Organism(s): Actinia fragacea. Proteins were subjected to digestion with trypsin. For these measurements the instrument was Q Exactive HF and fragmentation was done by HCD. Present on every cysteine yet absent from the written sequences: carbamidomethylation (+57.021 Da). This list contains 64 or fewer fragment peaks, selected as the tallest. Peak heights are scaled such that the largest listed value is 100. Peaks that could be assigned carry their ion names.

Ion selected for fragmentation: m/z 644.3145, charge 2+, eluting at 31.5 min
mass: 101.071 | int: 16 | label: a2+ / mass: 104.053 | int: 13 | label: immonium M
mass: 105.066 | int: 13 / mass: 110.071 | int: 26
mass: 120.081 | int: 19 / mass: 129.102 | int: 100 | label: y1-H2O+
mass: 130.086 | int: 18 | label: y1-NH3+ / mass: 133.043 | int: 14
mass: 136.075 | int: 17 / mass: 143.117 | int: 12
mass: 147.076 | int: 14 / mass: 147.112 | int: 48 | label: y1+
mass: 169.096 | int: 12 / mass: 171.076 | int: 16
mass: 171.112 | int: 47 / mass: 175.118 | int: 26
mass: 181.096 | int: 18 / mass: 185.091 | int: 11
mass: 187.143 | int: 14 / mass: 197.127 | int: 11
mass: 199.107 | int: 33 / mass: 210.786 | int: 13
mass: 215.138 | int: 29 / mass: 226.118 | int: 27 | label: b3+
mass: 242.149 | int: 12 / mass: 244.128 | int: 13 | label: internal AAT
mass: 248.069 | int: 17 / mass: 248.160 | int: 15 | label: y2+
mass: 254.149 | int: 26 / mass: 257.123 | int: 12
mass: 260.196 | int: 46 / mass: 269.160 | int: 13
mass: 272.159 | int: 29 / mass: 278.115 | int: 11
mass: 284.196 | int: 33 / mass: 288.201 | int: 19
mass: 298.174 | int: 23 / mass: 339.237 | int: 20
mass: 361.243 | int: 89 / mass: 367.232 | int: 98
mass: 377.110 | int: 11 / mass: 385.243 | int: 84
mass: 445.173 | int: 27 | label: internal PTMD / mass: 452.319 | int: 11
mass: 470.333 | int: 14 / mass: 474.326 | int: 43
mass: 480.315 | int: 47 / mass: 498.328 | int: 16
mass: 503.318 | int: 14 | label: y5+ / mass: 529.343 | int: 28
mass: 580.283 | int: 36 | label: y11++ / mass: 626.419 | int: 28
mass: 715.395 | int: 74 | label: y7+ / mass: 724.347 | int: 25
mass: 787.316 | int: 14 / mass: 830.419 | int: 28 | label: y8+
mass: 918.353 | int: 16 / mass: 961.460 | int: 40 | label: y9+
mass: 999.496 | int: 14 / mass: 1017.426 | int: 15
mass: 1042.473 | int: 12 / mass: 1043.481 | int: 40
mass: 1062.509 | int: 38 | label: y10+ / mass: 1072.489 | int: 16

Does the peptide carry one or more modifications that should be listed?
No, none.

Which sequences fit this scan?
GAPTMDPDIAATK
Estimated confidence: confident, 99%

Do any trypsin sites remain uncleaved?
No missed sites.

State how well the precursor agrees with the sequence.
Computed m/z 644.3161, giving -2.5 ppm error.

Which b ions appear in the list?
b3.

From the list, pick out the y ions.
y1, y2, y5, y7, y8, y9, y10 and y11.